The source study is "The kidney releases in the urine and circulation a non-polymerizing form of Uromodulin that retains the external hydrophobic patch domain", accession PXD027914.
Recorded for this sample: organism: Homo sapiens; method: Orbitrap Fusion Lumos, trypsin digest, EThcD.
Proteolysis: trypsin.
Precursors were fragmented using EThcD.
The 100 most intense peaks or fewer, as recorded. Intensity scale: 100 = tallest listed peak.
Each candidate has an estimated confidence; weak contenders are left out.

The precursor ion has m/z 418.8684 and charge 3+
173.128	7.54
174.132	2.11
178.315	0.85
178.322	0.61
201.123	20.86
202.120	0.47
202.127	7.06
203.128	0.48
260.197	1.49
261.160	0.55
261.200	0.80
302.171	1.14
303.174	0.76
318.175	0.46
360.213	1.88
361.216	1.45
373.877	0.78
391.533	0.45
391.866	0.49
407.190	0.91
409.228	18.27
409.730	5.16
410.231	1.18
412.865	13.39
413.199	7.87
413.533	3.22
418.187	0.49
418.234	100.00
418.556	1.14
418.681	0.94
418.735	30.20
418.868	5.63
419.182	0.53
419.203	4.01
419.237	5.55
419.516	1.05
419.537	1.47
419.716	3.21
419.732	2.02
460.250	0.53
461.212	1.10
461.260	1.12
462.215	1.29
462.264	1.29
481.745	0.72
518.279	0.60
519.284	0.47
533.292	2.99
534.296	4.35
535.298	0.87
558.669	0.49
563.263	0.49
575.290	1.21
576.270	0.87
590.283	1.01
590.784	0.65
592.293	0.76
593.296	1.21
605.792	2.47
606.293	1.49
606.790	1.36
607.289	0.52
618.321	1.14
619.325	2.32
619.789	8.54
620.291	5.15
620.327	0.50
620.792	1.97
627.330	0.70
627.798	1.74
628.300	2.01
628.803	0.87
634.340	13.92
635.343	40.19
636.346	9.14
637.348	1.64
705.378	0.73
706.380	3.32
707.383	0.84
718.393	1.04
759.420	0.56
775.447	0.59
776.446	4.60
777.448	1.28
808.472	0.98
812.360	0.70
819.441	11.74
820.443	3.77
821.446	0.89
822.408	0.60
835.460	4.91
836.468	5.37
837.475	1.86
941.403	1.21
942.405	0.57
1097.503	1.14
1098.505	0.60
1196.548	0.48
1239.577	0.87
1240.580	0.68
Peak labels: 481.745 y8++, 812.360 c7, 941.403 c8 +E, 1097.503 c9 +R, 412.865 prec-H2O+++, 418.868 prec+++, 627.798 prec++, 413.199 prec-H2O+++ iso1, 413.533 prec-H2O+++ iso2, 419.203 prec+++ iso1, 419.537 prec+++ iso2, 628.300 prec++ iso1, 628.803 prec++ iso2, 942.405 c8 iso1, 1098.505 c9 iso1
Proposed sequence: EYNM[+15.9949]ALGERR, 90%
Modifications: oxidation on M4 | Molecular formula: C51H83N17O18S | Bonds covered: 4 of 9 | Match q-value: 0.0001 | Order taken from the database: E1-Y2, N3-G7